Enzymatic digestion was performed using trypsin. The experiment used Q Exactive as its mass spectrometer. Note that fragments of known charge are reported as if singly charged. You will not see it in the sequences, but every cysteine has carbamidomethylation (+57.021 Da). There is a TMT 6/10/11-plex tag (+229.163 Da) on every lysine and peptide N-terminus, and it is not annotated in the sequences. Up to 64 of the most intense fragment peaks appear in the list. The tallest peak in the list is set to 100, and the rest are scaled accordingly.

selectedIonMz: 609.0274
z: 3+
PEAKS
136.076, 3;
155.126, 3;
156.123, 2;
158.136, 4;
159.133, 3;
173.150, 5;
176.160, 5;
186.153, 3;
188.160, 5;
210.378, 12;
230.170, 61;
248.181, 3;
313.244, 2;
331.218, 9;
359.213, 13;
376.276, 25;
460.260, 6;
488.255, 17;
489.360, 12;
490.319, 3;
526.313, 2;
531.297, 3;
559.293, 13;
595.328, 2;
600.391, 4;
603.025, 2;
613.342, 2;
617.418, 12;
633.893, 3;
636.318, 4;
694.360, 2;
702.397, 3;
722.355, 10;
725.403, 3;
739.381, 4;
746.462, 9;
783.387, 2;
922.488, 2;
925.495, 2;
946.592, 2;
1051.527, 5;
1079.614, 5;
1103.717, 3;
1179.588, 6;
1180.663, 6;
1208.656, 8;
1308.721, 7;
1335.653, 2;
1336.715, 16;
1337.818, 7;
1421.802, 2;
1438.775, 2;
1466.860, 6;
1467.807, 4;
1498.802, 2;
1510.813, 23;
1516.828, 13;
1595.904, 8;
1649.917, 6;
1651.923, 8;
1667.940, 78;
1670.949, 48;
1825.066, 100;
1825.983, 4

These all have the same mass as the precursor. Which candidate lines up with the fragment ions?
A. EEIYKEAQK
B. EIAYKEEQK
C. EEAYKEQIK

C
Count the b and y ions that match: 6 for A, 4 for B and 16 for C.

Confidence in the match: 0.99
Annotation: immonium Y = 136.08 | whole tag = 230.17 | a1+ = 331.22 | b1+ = 359.21 | y1+ = 376.28 | a2+ = 460.26 | b2+ = 488.26 | y2+ = 489.36 | a3+ = 531.30 | b3+ = 559.29 | y3-NH3+ = 600.39 | p-H2O+++ = 603.03 | y3+ = 617.42 | y6++ = 633.89 | a4+ = 694.36 | b4+ = 722.36 | b8++ = 725.40 | y4+ = 746.46 | b5+ = 1079.61 | y5+ = 1103.72 | a6+ = 1180.66 | b6+ = 1208.66 | a7+ = 1308.72 | b7+ = 1336.72 | y7+ = 1337.82 | y8+ = 1466.86 | p+ = 1825.07